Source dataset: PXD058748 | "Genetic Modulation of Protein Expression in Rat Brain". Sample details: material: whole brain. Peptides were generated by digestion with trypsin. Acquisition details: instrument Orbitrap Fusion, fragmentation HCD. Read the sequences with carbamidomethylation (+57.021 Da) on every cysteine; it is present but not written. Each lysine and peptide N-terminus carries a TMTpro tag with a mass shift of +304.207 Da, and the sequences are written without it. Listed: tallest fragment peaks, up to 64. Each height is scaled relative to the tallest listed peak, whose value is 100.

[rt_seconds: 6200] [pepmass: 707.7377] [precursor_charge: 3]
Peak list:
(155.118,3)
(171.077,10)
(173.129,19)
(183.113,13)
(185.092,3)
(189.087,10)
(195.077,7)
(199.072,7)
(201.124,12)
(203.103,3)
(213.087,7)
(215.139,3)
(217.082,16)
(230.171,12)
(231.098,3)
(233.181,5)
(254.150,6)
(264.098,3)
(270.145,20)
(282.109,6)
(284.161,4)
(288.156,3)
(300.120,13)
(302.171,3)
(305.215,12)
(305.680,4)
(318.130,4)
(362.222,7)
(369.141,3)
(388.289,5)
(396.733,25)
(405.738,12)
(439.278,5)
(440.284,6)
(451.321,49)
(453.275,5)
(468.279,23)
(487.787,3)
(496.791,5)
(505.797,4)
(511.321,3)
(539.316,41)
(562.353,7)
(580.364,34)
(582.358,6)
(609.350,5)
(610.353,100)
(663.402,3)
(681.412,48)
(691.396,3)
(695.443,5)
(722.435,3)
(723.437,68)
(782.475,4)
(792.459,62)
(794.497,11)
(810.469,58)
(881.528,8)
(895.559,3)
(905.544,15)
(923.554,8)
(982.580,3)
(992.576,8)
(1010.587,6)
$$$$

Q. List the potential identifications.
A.
1) YAALSLSETSLTEK (prob. 0.99)

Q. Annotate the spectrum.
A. 610.353 b3; 723.437 b4; 792.459 b5-H2O; 810.469 b5; 451.321 y1; 681.412 y3; 539.316 b2; 580.364 y2; 468.279 b1; 270.145 SLS-H2O internal; 173.129 LS-CO internal; 217.082 SE internal; 905.544 b6-H2O; 183.113 LS-H2O internal; 300.120 SET-H2O internal; 305.215 tag ion; 201.124 LS internal; 794.497 y4; 171.077 TS-H2O internal; 189.087 TS internal; 923.554 b6; 992.576 b7-H2O; 881.528 y5; 213.087 ET-H2O internal; 199.072 SE-H2O internal; 562.353 y2-H2O; 440.284 a1; 1010.587 b7; 582.358 a3; 695.443 a4; 284.161 TSL-H2O internal; 318.130 SET internal; 782.475 a5; 215.139 LT internal; 663.402 y3-H2O; 511.321 a2; 288.156 SLS internal; 231.098 ET internal; 982.580 y6; 302.171 TSL internal; 203.103 ET-CO internal; 895.559 a6

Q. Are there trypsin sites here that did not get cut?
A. None were missed.

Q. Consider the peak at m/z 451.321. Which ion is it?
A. Identity of m/z 451.321: y1 - the last residue (K), charge 1+.